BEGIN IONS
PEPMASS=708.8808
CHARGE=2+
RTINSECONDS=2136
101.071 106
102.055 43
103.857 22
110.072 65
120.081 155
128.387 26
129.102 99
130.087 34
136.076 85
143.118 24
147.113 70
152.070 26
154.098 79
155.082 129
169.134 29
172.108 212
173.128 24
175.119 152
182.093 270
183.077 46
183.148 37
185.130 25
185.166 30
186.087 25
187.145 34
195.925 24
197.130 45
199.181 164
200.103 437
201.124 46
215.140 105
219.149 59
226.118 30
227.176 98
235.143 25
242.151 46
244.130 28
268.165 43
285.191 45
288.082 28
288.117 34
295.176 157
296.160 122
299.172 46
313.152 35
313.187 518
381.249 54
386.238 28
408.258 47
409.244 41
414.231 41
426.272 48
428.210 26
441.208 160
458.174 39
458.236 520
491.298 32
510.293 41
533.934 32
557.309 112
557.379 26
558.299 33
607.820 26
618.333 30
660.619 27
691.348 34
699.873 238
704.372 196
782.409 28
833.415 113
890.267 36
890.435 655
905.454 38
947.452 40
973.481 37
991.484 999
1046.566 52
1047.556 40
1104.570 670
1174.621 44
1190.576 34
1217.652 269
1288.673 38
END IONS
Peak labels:
101.071 → a1
102.055 → imm. E
120.081 → imm. F
155.082 → int(PG)
169.134 → int(VP-CO)
172.108 → a2
175.119 → y1
182.093 → b2-H2O
183.077 → b2-NH3
185.130 → int(AI)
187.145 → int(IT-CO)
197.130 → int(VP)
199.181 → int(II-CO)
200.103 → b2
215.140 → int(IT)
227.176 → int(II)
285.191 → a3
288.117 → int(TGE)
295.176 → b3-H2O
296.160 → b3-NH3
313.187 → b3
408.258 → b4-H2O
409.244 → b4-NH3
426.272 → b4
441.208 → y4-NH3
458.236 → y4
510.293 → b5-NH3
557.309 → y5
699.873 → parent-H2O 2+
704.372 → y6
833.415 → y7
890.435 → y8
973.481 → y9-H2O
991.484 → y9
1104.570 → y10
1217.652 → y11
Match: QAIITGEFVPGER - near certain
Modified residues: none; Formula: C63H101N17O20; Explained intensity: 79%; Protein: FCD domain protein (ANACAC_02862, B0MHA0); Position in protein: 26-38; Measured neutral mass: 1415.747 Da; Residues the ladder does not order: Q1-A2, P10-E12

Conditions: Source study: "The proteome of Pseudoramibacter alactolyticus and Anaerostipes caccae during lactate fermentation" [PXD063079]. The study's record names Anaerostipes caccae and Pseudoramibacter alactolyticus. Sample conditions: material: cells; time: mid-exponential phase. Digested with trypsin. For these measurements the instrument was Q Exactive and fragmentation was done by HCD.